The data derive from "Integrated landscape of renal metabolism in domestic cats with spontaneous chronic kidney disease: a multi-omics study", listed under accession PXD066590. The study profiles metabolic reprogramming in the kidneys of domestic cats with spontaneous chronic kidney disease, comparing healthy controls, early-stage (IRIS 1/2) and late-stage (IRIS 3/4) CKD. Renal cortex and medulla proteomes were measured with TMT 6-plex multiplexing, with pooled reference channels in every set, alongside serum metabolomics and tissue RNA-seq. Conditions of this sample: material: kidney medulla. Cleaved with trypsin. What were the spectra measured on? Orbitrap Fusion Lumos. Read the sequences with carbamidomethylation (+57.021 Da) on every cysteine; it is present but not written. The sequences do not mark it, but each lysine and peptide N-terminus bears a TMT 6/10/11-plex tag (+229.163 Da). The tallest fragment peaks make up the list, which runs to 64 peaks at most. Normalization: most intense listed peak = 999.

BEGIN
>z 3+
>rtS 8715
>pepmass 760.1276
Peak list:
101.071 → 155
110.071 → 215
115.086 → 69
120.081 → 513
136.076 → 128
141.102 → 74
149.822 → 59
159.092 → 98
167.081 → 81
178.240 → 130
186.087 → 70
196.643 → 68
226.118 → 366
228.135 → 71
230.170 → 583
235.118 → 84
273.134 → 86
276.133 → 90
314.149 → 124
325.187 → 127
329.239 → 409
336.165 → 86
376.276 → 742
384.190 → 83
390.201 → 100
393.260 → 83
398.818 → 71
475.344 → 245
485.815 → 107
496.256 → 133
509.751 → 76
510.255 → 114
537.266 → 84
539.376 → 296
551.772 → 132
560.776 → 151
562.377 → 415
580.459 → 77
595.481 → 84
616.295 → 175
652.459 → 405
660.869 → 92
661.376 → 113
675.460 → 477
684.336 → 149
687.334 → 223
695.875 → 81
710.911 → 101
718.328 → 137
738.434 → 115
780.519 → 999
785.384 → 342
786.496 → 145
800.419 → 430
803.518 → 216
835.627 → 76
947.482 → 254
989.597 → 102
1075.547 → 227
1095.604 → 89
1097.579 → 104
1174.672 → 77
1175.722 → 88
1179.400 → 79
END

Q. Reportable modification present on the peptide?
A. No reportable modification.

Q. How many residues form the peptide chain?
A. Its length is 16 residues.

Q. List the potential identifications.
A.
  VPIIQPQVANWQLSVK, 99%

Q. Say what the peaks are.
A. 376.276 = y1 +K | 475.344 = y2 +V | 562.377 = y3 +S | 675.460 = y4 +L | 803.518 = y5 +Q | 989.597 = y6 +W | 1174.672 = y8 +AN | 329.239 = b1 +V | 539.376 = b3 +PI | 652.459 = b4 +I | 780.519 = b5 +Q | 786.496 = y5-NH3 | 393.260 = y5-H2O^2 | 186.087 = internal AN | 226.118 = internal QP | 228.135 = internal QV | 325.187 = internal PQV | 101.071 = Imm-Q | 159.092 = Imm-W | 230.170 = intact tag